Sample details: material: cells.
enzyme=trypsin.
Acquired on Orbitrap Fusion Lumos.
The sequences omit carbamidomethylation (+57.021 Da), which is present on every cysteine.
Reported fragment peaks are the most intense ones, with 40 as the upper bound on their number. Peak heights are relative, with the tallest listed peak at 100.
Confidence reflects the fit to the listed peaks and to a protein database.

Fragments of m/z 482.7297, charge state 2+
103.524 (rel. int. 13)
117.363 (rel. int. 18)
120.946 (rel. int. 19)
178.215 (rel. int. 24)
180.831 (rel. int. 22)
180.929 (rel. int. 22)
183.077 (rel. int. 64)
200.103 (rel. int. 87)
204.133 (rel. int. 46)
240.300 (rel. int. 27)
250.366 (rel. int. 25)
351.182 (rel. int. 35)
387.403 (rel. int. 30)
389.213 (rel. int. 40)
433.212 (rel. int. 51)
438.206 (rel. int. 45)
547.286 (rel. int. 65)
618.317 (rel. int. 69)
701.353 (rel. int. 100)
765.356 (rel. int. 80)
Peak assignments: 204.13 y(2) +GK | 389.21 y(4) +GQ | 547.29 y(6) +SA | 618.32 y(7) +A | 765.36 y(8) +M[+15.9949] | 200.10 b(2) +AQ | 701.35 y(8)-CH4SO | 438.21 y(9)-H2O 2+ | 183.08 b(2)-NH3
Candidate sequences: {"AQM[+15.9949]ASAGQGK": 0.99}
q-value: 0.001; Measured neutral mass: 963.445 Da; Order not shown by the fragments: A1-Q2, S5-A6, G7-Q8, G9-K10